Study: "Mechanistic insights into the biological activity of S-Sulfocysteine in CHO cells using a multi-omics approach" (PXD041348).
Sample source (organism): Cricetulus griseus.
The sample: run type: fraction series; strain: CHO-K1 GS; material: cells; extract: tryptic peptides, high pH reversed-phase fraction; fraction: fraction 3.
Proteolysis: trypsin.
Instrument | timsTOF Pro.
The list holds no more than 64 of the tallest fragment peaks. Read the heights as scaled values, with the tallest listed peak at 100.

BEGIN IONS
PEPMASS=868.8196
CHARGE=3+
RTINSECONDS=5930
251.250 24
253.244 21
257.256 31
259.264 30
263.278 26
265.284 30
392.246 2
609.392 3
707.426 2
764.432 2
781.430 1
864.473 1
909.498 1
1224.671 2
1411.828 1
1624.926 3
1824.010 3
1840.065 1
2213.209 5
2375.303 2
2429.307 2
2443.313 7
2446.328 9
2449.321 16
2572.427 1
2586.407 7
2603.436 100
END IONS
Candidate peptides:
* (+304.21)-SPFEVNVDK(+304.21)AQGDASK(+304.21) [0.90]
PTMs: a TMTpro tag on the N-terminus, a TMTpro tag on K9 and a TMTpro tag on K16; Calculated monoisotopic mass: 2603.4377 Da; Share of listed intensity explained: 7%; Cleavages seen: 8 of 15; Precursor neutral mass: 2603.437 Da; Order not shown by the fragments: P2-E4, N6-V7, D8-K9, G12-D13, A14-K16
Annotated peaks:
b1	392.246
y3	609.392
y9++	764.432
y5	781.430
b5	864.473
y6	909.498
b9	1624.926
b11	1824.010
y12	1840.065
y15	2213.209